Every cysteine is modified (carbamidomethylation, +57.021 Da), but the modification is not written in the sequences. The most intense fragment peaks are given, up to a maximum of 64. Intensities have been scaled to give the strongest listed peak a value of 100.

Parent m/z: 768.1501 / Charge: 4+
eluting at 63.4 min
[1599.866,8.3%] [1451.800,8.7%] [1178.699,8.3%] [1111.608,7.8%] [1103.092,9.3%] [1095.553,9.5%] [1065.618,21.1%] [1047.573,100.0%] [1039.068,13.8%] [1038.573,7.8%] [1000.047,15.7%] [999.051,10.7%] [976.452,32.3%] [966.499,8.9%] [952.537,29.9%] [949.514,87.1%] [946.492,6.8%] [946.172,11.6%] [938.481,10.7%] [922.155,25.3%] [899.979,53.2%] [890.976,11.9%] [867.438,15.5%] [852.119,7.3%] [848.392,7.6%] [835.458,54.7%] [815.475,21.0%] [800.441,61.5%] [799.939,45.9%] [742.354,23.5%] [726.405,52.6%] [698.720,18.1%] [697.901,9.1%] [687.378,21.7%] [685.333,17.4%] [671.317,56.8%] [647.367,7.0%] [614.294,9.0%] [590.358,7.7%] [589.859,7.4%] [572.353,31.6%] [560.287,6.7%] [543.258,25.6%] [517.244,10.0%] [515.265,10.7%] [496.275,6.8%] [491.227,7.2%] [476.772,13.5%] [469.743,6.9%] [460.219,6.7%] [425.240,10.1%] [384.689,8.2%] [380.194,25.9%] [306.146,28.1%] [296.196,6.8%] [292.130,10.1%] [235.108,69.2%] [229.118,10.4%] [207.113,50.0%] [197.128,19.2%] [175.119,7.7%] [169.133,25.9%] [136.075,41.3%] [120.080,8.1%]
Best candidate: AYAPGGPAYQPVVEAFGTDILHKDGIINR
How sure: 99%
PTMs: none
Elemental formula: C140H213N37O41
Matched intensity: 85%
Bonds covered: 23 of 28
Source protein: Bifunctional coenzyme A synthase (COASY, Q13057)
Protein's organism: Homo sapiens
Neutral mass: 3068.571 Da
Order taken from the database: A1-Y2, P4-G5, G25-N28
Assigned peaks: [(175.119, "y1"), (572.353, "y5"), (687.378, "y6"), (815.475, "y7"), (952.537, "y8"), (476.772, "y8++"), (1065.618, "y9"), (1178.699, "y10"), (589.859, "y10++"), (647.367, "y11++"), (697.901, "y12++"), (1451.800, "y13"), (726.405, "y13++"), (799.939, "y14++"), (835.458, "y15++"), (899.979, "y16++"), (949.514, "y17++"), (999.051, "y18++"), (1047.573, "y19++"), (698.720, "y19+++"), (1111.608, "y20++"), (922.155, "y26+++"), (235.108, "b2"), (306.146, "b3"), (460.219, "b5"), (517.244, "b6"), (614.294, "b7"), (685.333, "b8"), (848.392, "b9"), (976.452, "b10"), (890.976, "y16-H2O++"), (1038.573, "y19-H2O++"), (1039.068, "y19-NH3++"), (1103.092, "y20-NH3++"), (207.113, "a2"), (169.133, "int PV-CO"), (197.128, "int PV"), (229.118, "int VE"), (292.130, "int YQ"), (296.196, "int PVV"), (380.194, "int PGGPA"), (425.240, "int PVVE"), (496.275, "int PVVEA"), (543.258, "int PGGPAY"), (120.080, "Imm-F"), (136.075, "Imm-Y"), (590.358, "y10++ isotope"), (800.441, "y14++ isotope")]

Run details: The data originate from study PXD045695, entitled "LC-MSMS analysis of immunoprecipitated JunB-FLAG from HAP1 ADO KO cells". This one is from Homo sapiens. Experimental condition: strain: HAP1; material: cells; genotype: ADO knockout, transfected with JUNB-FLAG plasmid; health: chronic myelogenous leukemia derived cell line; treatment: non-targeting control siRNA; dose: 25 nM siRNA; medium: IMDM; extract: JUNB-FLAG immunoprecipitation (Flag-Trap), Arg-C digest. Instrument: Orbitrap Eclipse; fragmentation: HCD.